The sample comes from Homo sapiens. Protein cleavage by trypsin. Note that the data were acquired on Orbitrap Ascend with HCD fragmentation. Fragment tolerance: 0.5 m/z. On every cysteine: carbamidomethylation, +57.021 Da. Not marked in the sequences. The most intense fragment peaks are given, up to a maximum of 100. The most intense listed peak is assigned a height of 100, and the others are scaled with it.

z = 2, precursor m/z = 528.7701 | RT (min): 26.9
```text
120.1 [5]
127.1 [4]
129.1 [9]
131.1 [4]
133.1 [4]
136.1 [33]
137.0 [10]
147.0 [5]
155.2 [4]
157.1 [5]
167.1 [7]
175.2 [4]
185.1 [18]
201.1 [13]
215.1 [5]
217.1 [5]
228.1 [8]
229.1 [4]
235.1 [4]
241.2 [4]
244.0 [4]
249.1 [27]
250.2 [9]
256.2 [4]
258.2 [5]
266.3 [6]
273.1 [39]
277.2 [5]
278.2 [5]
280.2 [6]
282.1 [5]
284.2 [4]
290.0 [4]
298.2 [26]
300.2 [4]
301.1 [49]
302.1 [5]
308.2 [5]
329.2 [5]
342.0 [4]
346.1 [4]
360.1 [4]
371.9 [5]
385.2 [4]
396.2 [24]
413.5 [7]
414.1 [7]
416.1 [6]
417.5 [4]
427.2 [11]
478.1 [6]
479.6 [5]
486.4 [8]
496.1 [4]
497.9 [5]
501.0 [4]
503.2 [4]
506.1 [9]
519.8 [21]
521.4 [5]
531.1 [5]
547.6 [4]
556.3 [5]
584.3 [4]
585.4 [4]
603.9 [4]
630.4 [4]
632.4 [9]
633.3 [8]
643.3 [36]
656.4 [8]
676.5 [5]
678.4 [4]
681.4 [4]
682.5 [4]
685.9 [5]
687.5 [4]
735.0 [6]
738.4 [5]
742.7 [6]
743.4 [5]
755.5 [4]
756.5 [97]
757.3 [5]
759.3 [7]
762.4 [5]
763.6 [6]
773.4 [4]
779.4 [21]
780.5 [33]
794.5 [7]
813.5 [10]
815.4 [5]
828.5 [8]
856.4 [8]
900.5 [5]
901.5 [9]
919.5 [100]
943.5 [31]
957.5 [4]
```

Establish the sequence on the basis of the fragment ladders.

Precursor m/z 528.7701, charge 2+, neutral mass 1055.526 Da.

The y series is read from the C-terminus and starts from water plus a proton (19.018):
y 185.1: +166.1 = unidentified residues
y 298.2: +113.1 = L/I
y 427.2: +129.0 = E
y 556.3: +129.1 = E
y 643.3: +87.0 = S
y 756.5: +113.2 = L/I
y 919.5: +163.0 = Y
The last y ion falls 137.0 short of MH+, which corresponds to H

b fragments, read from the N-terminus, starting with one proton (1.007):
b2 301.1: +300.1 = a gap (could be H + Y, or N + W, in either order)
b3 414.1: +113.0 = L/I
b5 630.4: +216.3 = a gap (could be D + T, or E + S, in either order)
b6 759.3: +128.9 = E
From the last b ion to the whole peptide (MH+ - H2O): 279.2 = unidentified residues

The steps fix HYLSEEL[gap 166.1], where a mass stands for residues that they leave open. Any L could be I.

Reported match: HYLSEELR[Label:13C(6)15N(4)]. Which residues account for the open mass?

Gap 166.1 -> R[Label:13C(6)15N(4)] (166.109)
Calculated mass 1055.528 Da; observed 1055.526 Da.

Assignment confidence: almost certain, 99%
Peak assignments:
imm(Y)	136.1
y1-H2O	167.1
y1	185.1
a2	273.1
y2-H2O	280.2
y2	298.2
b2	301.1
b3-H2O	396.2
b3	414.1
y3	427.2
p-H2O++	519.8
y4	556.3
b5	630.4
y5	643.3
y6-H2O	738.4
y6	756.5
y6 M+1	757.3
b6	759.3
y7-H2O	901.5
y7	919.5